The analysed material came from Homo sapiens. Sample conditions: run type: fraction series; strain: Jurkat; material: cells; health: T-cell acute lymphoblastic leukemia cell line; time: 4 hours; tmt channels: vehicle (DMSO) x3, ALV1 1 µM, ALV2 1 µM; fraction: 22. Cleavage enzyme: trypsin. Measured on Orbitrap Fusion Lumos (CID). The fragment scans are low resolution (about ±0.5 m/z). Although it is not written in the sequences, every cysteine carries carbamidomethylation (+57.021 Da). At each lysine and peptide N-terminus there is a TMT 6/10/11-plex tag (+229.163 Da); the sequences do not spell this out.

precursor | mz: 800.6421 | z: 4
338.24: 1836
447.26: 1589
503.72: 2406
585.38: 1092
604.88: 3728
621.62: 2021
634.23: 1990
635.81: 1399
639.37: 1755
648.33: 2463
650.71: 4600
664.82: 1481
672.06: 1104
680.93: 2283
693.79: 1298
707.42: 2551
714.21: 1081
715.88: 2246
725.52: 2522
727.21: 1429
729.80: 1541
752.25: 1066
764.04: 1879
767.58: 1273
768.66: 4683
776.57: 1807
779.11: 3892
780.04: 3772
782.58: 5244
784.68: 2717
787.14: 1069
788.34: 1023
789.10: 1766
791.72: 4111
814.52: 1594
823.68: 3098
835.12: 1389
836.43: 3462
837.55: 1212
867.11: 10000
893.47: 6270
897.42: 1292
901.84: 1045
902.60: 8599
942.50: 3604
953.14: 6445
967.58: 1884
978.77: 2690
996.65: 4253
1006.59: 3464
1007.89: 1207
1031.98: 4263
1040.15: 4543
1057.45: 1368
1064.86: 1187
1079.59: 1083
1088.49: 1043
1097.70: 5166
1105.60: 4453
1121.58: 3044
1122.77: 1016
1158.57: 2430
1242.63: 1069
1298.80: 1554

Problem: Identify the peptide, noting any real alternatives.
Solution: EGSGFEGLDSSTASSM(ox)ELEELRHEK
Conf.: 95%

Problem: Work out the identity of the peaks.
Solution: 585.38 y7^2, 823.68 y11^2, 867.11 y12^2, 902.60 y13^2, 953.14 y14^2, 635.81 y14^3, 996.65 y15^2, 664.82 y15^3, 1040.15 y16^2, 1097.70 y17^2, 789.10 y19^3, 707.42 b5, 836.43 b6, 893.47 b7, 1006.59 b8, 1121.58 b9, 725.52 b13-H2O^2, 837.55 b6+i, 1122.77 b9+i

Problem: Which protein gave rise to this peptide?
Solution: Golgin subfamily A member 5 (GOLGA5, Q8TBA6), residues 451 to 475.

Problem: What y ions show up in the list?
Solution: y7, y11, y12, y13, y14, y15, y16, y17 and y19.

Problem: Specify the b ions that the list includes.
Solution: b5, b6, b7, b8 and b9.